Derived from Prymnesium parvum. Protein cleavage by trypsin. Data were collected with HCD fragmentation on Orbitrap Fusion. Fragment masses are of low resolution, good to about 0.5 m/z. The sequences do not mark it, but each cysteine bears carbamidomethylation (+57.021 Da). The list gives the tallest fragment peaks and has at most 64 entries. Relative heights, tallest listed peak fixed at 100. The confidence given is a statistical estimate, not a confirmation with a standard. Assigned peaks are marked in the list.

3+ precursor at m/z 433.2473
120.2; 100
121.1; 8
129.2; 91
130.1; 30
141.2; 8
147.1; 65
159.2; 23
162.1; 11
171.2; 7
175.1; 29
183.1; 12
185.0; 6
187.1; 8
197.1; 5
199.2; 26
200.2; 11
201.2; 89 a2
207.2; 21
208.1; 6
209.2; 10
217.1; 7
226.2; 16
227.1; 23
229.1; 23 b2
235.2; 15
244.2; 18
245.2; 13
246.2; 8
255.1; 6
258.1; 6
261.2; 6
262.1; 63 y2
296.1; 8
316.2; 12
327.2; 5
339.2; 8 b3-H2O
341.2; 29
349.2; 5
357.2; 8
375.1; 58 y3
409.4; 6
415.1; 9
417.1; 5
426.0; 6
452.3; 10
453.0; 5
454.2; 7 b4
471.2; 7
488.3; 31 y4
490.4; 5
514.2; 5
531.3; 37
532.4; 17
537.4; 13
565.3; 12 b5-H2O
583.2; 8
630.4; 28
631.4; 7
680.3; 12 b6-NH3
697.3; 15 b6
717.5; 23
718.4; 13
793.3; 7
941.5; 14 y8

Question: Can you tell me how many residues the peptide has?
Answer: Its length is 11 residues.

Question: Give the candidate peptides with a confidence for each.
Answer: DLKPENILLKD (highly likely, 90%); else DIKPENLLISR (less likely, 10%)
More than one peptide fits the precursor and some of the fragments.

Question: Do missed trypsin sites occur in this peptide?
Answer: 1, located after K10.

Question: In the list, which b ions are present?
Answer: b2, b4 and b6.